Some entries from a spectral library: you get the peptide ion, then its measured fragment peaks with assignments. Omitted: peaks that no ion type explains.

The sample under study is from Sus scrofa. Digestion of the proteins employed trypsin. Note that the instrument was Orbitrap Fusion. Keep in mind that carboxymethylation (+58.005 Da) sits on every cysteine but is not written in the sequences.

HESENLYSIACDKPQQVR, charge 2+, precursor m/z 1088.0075
<pre>
175.121, int 301 "y1";
267.111, int 522 "b2";
597.233, int 198 "b5";
627.365, int 609 "y5";
693.292, int 161 "b6-NH3";
710.322, int 496 "b6";
755.463, int 944 "y6";
823.369, int 127 "b14^2";
873.387, int 493 "b7";
954.980, int 442 "y16^2";
960.413, int 228 "b8";
1019.490, int 343 "y17^2";
1031.500, int 306 "y8";
1045.510, int 162 "a9";
1055.496, int 303 "b9-H2O";
1073.506, int 269 "b9";
1079.017, int 752 "prec-H2O^2";
1102.543, int 1000 "y9";
1144.545, int 197 "b10";
1215.631, int 353 "y10";
1302.662, int 824 "y11";
1420.588, int 407 "b12";
1448.699, int 166 "y12-NH3";
1465.729, int 854 "y12";
1548.688, int 198 "b13";
1578.821, int 227 "y13";
1692.864, int 260 "y14";
1821.886, int 200 "y15";
1908.940, int 292 "y16"
</pre>
Chance of being right: 99%

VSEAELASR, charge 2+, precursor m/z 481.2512
<pre>
102.056, int 300 "imm(E)";
159.115, int 362 "a2";
169.099, int 205 "b2-H2O";
175.121, int 937 "y1";
187.110, int 328 "b2";
298.144, int 152 "b3-H2O";
333.192, int 310 "y3";
446.277, int 463 "y4";
575.320, int 452 "y5";
646.359, int 852 "y6";
757.389, int 169 "y7-H2O";
775.401, int 848 "y7";
844.425, int 137 "y8-H2O";
862.434, int 1000 "y8"
</pre>
Chance of being right: 99%

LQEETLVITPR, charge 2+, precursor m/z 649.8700
<pre>
175.118, int 80 "y1";
225.123, int 137 "b2-NH3";
242.150, int 382 "b2";
258.108, int 39 "int. QE";
272.172, int 118 "y2";
371.193, int 88 "b3";
373.220, int 231 "y3";
486.303, int 252 "y4";
583.275, int 50 "b5-H2O";
584.322, int 68 "y10-H2O^2";
585.374, int 306 "y5";
601.281, int 49 "b5";
698.458, int 216 "y6";
799.505, int 334 "y7";
928.547, int 318 "y8";
1039.580, int 95 "y9-H2O";
1057.589, int 1000 "y9";
1168.624, int 72 "y10-NH3"
</pre>
Chance of being right: 99%

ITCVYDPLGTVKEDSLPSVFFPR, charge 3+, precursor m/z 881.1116
<pre>
175.121, int 89 "y1";
187.146, int 316 "a2";
197.131, int 142 "b2-H2O";
215.142, int 219 "b2";
233.098, int 177 "int. CV-CO";
261.094, int 90 "int. CV";
263.073, int 85 "int. TC";
266.153, int 107 "int. PSV-H2O";
272.173, int 92 "y2";
284.164, int 74 "int. PSV";
358.149, int 261 "b3-H2O";
362.145, int 64 "int. TCV";
376.157, int 117 "b3";
419.243, int 86 "y3";
425.234, int 128 "y7^2";
566.317, int 156 "y4";
665.384, int 72 "y5";
752.420, int 140 "y6";
839.957, int 78 "y15^2";
840.456, int 150 "y15^2 iso1";
849.474, int 837 "y7";
936.019, int 84 "y17-H2O^2";
945.027, int 1000 "y17^2";
1002.536, int 162 "y18^2";
1049.580, int 302 "y9";
1084.073, int 283 "y19^2";
1133.599, int 157 "y20^2";
1164.620, int 200 "y10";
1214.112, int 262 "y21^2";
1264.638, int 139 "y22^2";
1293.664, int 300 "y11";
1421.763, int 274 "y12";
1520.833, int 87 "y13";
1521.847, int 90 "y13 iso1";
1678.911, int 83 "y15"
</pre>
Chance of being right: 99%